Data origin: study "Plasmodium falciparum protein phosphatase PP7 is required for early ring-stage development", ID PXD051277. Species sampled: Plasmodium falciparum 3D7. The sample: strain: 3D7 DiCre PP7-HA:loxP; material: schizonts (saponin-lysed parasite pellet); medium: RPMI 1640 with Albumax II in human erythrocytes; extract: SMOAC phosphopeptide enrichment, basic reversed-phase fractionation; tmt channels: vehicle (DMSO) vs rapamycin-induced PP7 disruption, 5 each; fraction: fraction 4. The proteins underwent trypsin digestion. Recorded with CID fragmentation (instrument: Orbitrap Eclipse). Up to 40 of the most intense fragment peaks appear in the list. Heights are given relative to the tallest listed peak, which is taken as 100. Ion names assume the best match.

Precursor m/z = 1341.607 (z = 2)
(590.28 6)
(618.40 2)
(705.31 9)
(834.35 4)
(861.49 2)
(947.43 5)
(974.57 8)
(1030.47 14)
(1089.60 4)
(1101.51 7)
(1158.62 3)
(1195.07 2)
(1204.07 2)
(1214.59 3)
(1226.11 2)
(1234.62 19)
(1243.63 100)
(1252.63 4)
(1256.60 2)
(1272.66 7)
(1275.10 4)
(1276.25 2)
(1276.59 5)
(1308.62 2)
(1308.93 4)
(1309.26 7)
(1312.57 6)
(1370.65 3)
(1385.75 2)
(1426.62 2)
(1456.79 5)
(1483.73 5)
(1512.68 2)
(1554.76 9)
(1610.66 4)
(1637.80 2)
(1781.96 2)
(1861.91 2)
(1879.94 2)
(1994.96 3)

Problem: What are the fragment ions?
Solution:
y3 +LEK[+229.1629]	618.40
y5 +NE	861.49
y6 +L	974.57
y7 +D	1089.60
y8 +S[+79.9663]	1256.60
y9 +N	1370.65
y10 +I	1483.73
y11 +A	1554.76
b3 +[+229.1629]-NMD	590.28
b4 +D	705.31
b5 +E	834.35
b6 +L	947.43
b9 +T[+79.9663]AI	1312.57
b10 +N	1426.62
y8-H3PO4	1158.62
y9-H3PO4	1272.66
y10-H3PO4	1385.75
y11-H3PO4	1456.79
y12-H3PO4	1637.80
y14-H3PO4	1879.94
y15-H3PO4	1994.96
b7-H3PO4	1030.47
b8-H3PO4	1101.51
b9-H3PO4	1214.59
b12-H3PO4	1610.66

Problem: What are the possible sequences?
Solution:
1. [+229.1629]-NMDDELT[+79.9663]AINS[+79.9663]DLNELEK[+229.1629]	99%

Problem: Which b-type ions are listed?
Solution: b3, b4, b5, b6, b9 and b10.

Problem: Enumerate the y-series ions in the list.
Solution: y3, y5, y6, y7, y8, y9, y10 and y11.

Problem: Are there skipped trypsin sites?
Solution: None.

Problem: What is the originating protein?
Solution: Uncharacterized protein (PF3D7_1023000, Q8IJH5), residues 173 to 190.